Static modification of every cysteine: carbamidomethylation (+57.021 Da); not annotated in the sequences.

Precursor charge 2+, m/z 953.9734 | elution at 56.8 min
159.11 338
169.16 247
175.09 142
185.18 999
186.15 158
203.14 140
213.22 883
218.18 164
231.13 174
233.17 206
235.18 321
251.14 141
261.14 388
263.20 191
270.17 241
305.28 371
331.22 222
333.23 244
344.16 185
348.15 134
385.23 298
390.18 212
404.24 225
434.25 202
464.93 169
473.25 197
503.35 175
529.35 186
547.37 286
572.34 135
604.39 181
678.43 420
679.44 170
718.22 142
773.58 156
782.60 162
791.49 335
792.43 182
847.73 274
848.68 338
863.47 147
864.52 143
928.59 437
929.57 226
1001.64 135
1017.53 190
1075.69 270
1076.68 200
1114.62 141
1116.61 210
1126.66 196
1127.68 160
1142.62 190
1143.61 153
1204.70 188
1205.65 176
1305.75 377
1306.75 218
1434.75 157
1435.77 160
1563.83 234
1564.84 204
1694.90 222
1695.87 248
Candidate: IVMEETEFHLMLESAK - secure, 99%
Mass error: +5.6 ppm
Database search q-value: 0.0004
Taxon: Trypanosoma brucei
Observed mass: 1905.932 Da
Peaks accounted for: 185.18 -> a2, 213.22 -> b2, 218.18 -> y2, 305.28 -> y3, 344.16 -> b3, 434.25 -> y4, 464.93 -> y8 2+, 473.25 -> b4, 529.35 -> y5-H2O or y9-H2O 2+, 547.37 -> y5, 678.43 -> y6, 679.44 -> y6 13C, 718.22 -> y12 2+, 773.58 -> y7-H2O or y13-H2O 2+, 782.60 -> y13 2+, 791.49 -> y7, 792.43 -> y7 13C, 928.59 -> y8, 929.57 -> y8 13C, 1075.69 -> y9, 1076.68 -> y9 13C, 1116.61 -> b9, 1204.70 -> y10, 1205.65 -> y10 13C, 1305.75 -> y11, 1306.75 -> y11 13C, 1434.75 -> y12, 1435.77 -> y12 13C, 1563.83 -> y13, 1564.84 -> y13 13C, 1694.90 -> y14, 1695.87 -> y14 13C

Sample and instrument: Sample from Trypanosoma brucei. Sample details: strain: procyclic form 29-13; material: mitochondrial extract; extract: streptavidin pulldown of biotinylated proteins; genotype: parental (no TurboID). The enzyme used for digestion was trypsin. Recorded with HCD fragmentation (instrument: Orbitrap Fusion Lumos). Fragment masses are of low resolution, good to about 0.5 m/z.